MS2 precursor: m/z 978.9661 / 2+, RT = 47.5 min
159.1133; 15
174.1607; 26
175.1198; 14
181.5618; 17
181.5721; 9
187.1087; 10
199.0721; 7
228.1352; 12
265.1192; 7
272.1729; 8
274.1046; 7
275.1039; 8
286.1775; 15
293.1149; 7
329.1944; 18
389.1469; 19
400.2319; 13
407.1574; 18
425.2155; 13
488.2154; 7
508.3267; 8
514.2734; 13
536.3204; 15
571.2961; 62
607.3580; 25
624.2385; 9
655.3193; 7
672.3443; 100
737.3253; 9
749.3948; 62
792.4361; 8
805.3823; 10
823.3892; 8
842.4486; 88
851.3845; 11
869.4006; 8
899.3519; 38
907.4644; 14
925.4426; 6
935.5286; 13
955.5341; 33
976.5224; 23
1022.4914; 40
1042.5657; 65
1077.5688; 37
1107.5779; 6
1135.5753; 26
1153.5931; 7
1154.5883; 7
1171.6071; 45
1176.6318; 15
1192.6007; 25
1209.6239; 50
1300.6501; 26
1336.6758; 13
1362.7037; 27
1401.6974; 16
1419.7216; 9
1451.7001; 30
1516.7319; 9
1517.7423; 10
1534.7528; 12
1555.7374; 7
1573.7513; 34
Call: EYNVDC(+57.02)VTGK(+42.01)PQVSYR
Confidence: 0.99
Modified residues: carbamidomethylation on C6 and acetylation on K10
Formula: C84H129N23O29S
Monoisotopic mass: 1955.9047 Da
Mass error: +6.6 ppm
Intensity explained: 20%
Cleavages seen: 10 of 15
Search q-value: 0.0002
From protein: Elongation factor G, mitochondrial (MEF1, P25039)
Protein positions: 531-546
Taxon: Saccharomyces cerevisiae
Observed mass: 1955.918 Da
Peak annotations: 749.39 (y6), 1077.57 (y9), 1451.70 (y12), 976.52 (y8), 389.15 (b3-H2O), 407.16 (b3), 1176.63 (y10), 175.12 (y1), 425.22 (y3), 1336.68 (y11), 275.10 (b2-H2O), 265.12 (a2), 293.11 (b2), 488.22 (b4-H2O)

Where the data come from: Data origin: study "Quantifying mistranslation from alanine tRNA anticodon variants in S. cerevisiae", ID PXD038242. The sample originates from Saccharomyces cerevisiae. Experimental condition: material: cells; medium: medium lacking leucine and uracil. Proteins were subjected to digestion with trypsin. Peptides were fragmented with HCD and the spectra were recorded on Orbitrap Eclipse.